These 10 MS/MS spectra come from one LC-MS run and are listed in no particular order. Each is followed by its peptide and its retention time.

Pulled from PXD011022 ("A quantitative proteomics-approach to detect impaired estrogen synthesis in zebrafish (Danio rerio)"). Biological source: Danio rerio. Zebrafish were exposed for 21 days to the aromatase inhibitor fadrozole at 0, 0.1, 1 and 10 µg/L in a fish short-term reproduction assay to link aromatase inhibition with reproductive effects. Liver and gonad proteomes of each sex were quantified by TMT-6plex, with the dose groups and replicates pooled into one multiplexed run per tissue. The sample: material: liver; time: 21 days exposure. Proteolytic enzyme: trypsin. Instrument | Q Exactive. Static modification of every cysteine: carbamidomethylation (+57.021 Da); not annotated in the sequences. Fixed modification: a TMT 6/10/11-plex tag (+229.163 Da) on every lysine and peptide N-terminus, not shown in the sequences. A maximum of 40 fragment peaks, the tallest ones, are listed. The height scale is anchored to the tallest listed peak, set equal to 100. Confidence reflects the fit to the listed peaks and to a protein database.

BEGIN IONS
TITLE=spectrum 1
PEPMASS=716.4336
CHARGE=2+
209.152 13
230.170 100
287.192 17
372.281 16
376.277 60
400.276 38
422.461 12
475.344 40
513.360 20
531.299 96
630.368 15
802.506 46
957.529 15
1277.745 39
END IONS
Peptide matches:
- GIISPEMVK	99%
Fragment annotation:
y1	376.28
y2	475.34
b1	287.19
b2	400.28
b3	513.36
b7	957.53
a2	372.28
intact tag	230.17
RT: 43.2 min

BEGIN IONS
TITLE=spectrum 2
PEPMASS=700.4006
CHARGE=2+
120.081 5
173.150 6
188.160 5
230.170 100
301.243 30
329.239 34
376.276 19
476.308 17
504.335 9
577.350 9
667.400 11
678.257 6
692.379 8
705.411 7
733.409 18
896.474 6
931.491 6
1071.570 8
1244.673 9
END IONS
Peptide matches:
- VFQEYQK	98%
Fragment annotation:
y1	376.28
y2	504.34
y3	667.40
y6	1071.57
b1	329.24
b2	476.31
b4	733.41
b5	896.47
a1	301.24
a4	705.41
F immonium	120.08
intact tag	230.17
RT: 32.1 min

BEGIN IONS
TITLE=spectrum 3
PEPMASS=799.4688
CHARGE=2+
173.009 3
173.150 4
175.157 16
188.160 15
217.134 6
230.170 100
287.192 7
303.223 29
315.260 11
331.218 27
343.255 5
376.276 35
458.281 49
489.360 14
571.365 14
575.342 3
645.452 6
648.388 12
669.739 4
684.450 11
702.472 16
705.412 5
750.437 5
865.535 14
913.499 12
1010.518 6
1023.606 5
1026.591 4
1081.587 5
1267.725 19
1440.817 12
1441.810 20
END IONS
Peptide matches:
- TPFGTYGGVLK	99%
Fragment annotation:
y1	376.28
y2	489.36
y4	645.45
y5	702.47
y6	865.54
y8	1023.61
y10	1267.73
b1	331.22
b3	575.34
b8	1010.52
a1	303.22
intact tag	230.17
RT: 56.7 min

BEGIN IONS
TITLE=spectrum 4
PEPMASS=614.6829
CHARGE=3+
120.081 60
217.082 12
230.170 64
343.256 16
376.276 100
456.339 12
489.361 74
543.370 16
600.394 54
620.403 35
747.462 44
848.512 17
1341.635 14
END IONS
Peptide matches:
- LLSGFTADTSMLK	99%
Fragment annotation:
y1	376.28
y2	489.36
y3	620.40
b1	343.26
b2	456.34
b3	543.37
b4	600.39
b5	747.46
b6	848.51
DT internal	217.08
F immonium	120.08
intact tag	230.17
RT: 92.1 min

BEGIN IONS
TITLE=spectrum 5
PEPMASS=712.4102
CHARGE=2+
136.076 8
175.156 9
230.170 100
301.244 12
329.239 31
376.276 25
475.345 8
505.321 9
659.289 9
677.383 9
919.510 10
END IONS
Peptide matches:
- VFSNIEEK	99%
Fragment annotation:
y1	376.28
y2	505.32
b1	329.24
b4	677.38
b6	919.51
a1	301.24
intact tag	230.17
RT: 38.7 min

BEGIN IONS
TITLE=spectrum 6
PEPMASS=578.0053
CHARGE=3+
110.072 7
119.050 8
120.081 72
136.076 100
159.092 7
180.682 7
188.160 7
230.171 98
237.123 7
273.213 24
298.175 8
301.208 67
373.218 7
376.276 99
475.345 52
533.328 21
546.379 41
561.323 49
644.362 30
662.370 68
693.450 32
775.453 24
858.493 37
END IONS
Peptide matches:
- APYTLTYFAVK	99%
Fragment annotation:
y1	376.28
y2	475.35
y3	546.38
y4	693.45
b1	301.21
b3	561.32
b4	662.37
b5	775.45
b4-H2O	644.36
b6-H2O	858.49
a1	273.21
a3	533.33
F immonium	120.08
Y immonium	136.08
intact tag	230.17
RT: 79.9 min

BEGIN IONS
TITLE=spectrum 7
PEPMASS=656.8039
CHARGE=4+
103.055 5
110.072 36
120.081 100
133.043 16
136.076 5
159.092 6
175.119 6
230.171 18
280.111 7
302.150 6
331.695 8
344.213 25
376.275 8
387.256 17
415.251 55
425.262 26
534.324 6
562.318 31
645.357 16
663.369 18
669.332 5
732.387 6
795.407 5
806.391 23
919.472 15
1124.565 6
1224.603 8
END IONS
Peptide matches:
- NAFTCFDEDATGFIHEDHLR	99%
Fragment annotation:
y1	175.12
y3	425.26
y5	669.33
y6	806.39
y7	919.47
y10	1224.60
b1	344.21
b2	415.25
b3	562.32
b4	663.37
b4-H2O	645.36
a2	387.26
a3	534.32
H immonium	110.07
F immonium	120.08
C(cam) immonium	133.04
intact tag	230.17
RT: 78.6 min

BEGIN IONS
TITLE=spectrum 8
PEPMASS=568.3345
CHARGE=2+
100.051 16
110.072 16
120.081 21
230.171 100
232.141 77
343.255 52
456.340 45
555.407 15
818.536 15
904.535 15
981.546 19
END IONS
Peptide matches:
- LLVFSDGR	98%
Fragment annotation:
y2	232.14
b1	343.26
b2	456.34
b3	555.41
b6	904.54
F immonium	120.08
intact tag	230.17
RT: 58.0 min

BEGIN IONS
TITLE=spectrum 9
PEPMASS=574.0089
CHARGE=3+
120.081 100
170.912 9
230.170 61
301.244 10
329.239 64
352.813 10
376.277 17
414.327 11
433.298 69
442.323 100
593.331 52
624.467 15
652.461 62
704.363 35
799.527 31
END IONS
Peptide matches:
- VIPLFLSQCGK	99%
Fragment annotation:
y1	376.28
y2	433.30
y3	593.33
b1	329.24
b2	442.32
b4	652.46
b5	799.53
y4-NH3	704.36
a1	301.24
a2	414.33
a4	624.47
F immonium	120.08
intact tag	230.17
RT: 95.9 min

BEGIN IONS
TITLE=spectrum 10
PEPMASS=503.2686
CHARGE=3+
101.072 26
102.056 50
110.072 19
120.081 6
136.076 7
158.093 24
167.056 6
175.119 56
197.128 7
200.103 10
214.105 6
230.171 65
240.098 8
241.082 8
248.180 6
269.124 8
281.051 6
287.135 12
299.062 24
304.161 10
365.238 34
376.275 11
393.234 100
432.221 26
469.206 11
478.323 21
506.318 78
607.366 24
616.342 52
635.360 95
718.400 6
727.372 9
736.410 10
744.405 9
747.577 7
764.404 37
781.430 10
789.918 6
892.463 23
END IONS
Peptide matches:
- YLEEQIAQER	99%
Fragment annotation:
y1	175.12
y2	304.16
y3	432.22
y5	616.34
y6	744.41
b1	393.23
b2	506.32
b3	635.36
b4	764.40
b5	892.46
y1-NH3	158.09
y2-NH3	287.14
y6-NH3	727.37
a1	365.24
a2	478.32
a3	607.37
a4	736.41
AQ internal	200.10
Q immonium	101.07
E immonium	102.06
Y immonium	136.08
intact tag	230.17
RT: 30.3 min